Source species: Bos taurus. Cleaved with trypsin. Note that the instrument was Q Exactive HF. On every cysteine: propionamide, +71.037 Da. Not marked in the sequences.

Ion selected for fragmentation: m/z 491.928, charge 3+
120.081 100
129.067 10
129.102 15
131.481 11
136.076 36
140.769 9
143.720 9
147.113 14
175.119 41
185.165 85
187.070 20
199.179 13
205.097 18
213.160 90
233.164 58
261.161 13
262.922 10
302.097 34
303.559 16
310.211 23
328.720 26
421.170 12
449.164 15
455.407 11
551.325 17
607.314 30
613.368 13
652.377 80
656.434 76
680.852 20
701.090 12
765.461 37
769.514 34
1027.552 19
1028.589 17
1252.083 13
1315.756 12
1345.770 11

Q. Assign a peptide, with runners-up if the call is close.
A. IFGEDFITTFKR, probability 99%

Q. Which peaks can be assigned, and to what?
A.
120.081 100 F immonium
129.067 10 unknown
129.102 15 unknown
131.481 11 unknown
136.076 36 unknown
140.769 9 unknown
143.720 9 unknown
147.113 14 unknown
175.119 41 y1
185.165 85 unknown
187.070 20 unknown
199.179 13 unknown
205.097 18 unknown
213.160 90 unknown
233.164 58 a2
261.161 13 b2
262.922 10 unknown
302.097 34 internal GED
303.559 16 unknown
310.211 23 unknown
328.720 26 unknown
421.170 12 unknown
449.164 15 internal FGED
455.407 11 unknown
551.325 17 y4
607.314 30 y10++
613.368 13 unknown
652.377 80 y5
656.434 76 unknown
680.852 20 y11++
701.090 12 unknown
765.461 37 y6
769.514 34 unknown
1027.552 19 y8
1028.589 17 unknown
1252.083 13 unknown
1315.756 12 unknown
1345.770 11 unknown